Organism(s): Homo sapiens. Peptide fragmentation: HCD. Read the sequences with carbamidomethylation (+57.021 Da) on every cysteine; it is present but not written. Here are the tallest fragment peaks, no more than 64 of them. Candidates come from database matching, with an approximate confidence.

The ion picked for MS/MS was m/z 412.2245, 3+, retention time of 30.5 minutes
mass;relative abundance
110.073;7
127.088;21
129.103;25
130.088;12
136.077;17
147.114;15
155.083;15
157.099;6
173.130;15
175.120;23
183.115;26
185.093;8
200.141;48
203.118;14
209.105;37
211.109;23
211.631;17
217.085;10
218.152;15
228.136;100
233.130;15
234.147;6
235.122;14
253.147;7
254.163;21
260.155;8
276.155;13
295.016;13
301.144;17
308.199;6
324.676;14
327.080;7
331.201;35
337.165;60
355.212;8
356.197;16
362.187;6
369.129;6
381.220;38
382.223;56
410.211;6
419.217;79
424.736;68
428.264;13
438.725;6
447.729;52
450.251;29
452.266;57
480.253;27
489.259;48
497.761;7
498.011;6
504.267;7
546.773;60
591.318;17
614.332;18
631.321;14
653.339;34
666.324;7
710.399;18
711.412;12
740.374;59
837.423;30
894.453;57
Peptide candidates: {"INLGPSSNPHAK": "very high"}
PTMs: none
Formula: C53H87N17O17
Theoretical neutral mass: 1233.6466 Da
Mass error: +4.1 ppm
Taxon: Homo sapiens
Precursor neutral mass: 1233.652 Da
Order taken from the database: I1-N2, S7-N8
Peak annotations: 147.114 [y1 +K], 218.152 [y2 +A], 355.212 [y3 +H], 452.266 [y4 +P], 653.339 [y6 +SN], 740.374 [y7 +S], 837.423 [y8 +P], 419.217 [y8++], 894.453 [y9 +G], 447.729 [y9++], 504.267 [y10++ +L], 228.136 [b2 +IN], 129.103 [y1-H2O], 130.088 [y1-NH3], 410.211 [y8-H2O++], 438.725 [y9-H2O++], 211.109 [b2-NH3], 381.220 [b4-NH3], 200.141 [a2], 127.088 [internal GP-CO], 155.083 [internal GP], 157.099 [internal PS-CO], 185.093 [internal PS], 209.105 [internal HA], 235.122 [internal PH], 110.073 [imm(H)]